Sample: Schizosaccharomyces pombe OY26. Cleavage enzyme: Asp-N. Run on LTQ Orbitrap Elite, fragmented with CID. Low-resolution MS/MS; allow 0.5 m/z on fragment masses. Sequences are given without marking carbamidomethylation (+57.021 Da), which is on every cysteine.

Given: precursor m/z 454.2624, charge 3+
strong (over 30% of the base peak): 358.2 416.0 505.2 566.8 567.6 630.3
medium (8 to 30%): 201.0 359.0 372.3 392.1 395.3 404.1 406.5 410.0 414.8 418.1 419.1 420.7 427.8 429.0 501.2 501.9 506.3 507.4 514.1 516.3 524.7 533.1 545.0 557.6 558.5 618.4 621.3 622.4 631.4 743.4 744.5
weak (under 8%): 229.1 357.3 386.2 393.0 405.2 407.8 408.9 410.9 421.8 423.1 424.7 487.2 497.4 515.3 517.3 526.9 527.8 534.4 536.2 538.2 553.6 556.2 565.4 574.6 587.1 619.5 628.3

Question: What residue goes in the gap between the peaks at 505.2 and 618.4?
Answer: The difference is 113.2, which corresponds to leucine or isoleucine (L/I), residue mass 113.1.

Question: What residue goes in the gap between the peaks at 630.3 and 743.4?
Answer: Observed difference: 113.1. Matching residue: leucine or isoleucine (L/I). Residue mass: 113.1.

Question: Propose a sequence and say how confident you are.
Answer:
1. DLMRNLITRKT (99%)

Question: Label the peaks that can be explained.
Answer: 229.1 [b2], 372.3 [b6^2], 404.1 [y3], 416.0 [y10^3], 505.2 [y4], 506.3 [y4 iso1], 516.3 [b4], 566.8 [y9^2], 618.4 [y5], 619.5 [y5 iso1], 621.3 [b10^2], 630.3 [b5], 631.4 [b5 iso1], 743.4 [b6], 744.5 [b6 iso1]

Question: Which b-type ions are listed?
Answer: b2, b4, b5, b6 and b10.

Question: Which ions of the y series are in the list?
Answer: y3, y4, y5, y9 and y10.

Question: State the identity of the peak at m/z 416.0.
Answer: Ion: y10^3. m/z: 416.0. Corresponds to the last 10 residues (LMRNLITRKT), charge 3+.

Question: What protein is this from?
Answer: Biotin--protein ligase (bpl1, O14353), residues 621 to 631.